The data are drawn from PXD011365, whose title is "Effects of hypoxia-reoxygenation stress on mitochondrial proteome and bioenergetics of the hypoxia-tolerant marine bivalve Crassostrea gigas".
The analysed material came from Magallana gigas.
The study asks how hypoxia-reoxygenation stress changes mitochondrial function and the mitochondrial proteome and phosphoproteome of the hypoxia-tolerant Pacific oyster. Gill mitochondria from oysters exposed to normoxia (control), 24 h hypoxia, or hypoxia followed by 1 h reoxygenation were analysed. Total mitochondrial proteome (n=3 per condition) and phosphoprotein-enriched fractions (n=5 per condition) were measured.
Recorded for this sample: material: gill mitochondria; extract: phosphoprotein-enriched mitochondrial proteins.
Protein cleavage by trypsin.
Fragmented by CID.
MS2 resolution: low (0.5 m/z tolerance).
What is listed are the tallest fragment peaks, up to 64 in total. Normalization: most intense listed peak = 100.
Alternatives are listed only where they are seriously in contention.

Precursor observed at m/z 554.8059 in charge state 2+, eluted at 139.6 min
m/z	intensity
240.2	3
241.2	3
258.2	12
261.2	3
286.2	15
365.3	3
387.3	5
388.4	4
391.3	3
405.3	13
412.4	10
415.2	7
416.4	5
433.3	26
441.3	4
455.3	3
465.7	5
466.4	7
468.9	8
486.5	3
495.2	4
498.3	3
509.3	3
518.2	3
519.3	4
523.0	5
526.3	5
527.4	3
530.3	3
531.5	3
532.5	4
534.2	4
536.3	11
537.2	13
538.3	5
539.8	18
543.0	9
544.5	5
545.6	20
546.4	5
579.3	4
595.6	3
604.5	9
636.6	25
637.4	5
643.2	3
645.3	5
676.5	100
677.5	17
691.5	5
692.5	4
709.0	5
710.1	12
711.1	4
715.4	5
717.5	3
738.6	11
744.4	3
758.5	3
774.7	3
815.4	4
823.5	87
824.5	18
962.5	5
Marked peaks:
a3	258.2
b3	286.2
y3	365.3
a4	405.3
y7²⁺	412.4
b4-H2O	415.2
b4	433.3
y4	466.4
y8²⁺	468.9
b5	530.3
y6	676.5
y6 iso1	677.5
b7	744.4
b8	815.4
y7	823.5
y7 iso1	824.5
b9	962.5
Peptide: N[Deamidated]GIFPLTAFK (0.98)
PTMs: deamidation on N1
Monoisotopic mass: 1107.5964 Da
Mass error: +0.7 ppm
Matched intensity: 55%
Precursor neutral mass: 1107.597 Da
Order not shown by the fragments: N1-G2